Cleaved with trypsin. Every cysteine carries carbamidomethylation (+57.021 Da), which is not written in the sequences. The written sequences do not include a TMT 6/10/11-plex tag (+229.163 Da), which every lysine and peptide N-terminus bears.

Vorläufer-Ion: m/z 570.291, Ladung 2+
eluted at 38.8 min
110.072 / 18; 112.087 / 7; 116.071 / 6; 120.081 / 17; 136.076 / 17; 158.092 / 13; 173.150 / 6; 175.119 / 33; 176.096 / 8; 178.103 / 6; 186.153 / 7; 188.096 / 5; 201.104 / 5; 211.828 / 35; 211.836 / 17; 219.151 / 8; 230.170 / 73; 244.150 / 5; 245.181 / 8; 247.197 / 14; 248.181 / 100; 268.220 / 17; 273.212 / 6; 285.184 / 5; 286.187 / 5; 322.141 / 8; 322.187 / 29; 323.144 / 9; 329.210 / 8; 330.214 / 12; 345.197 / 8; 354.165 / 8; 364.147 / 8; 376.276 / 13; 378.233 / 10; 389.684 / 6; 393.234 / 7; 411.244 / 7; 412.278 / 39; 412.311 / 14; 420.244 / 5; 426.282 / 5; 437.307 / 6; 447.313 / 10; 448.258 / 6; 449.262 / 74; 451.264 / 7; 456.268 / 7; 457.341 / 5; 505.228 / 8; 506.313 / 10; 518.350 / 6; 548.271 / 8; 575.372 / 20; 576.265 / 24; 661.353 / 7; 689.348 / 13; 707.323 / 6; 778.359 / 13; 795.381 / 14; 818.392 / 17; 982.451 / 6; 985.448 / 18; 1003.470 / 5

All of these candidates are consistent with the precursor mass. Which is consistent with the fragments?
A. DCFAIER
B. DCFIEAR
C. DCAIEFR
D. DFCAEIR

Select C (DCAIEFR).

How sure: 0.99
Annotation:
112.087	imm R-NH3
120.081	imm F
158.092	y1-NH3+
175.119	y1+
230.170	cleaved tag
322.187	y2+
345.197	b1+
389.684	y6-NH3++
505.228	b2+
548.271	a3+
576.265	b3+
661.353	a4+
689.348	b4+
778.359	y6-NH3+
795.381	y6+
818.392	b5+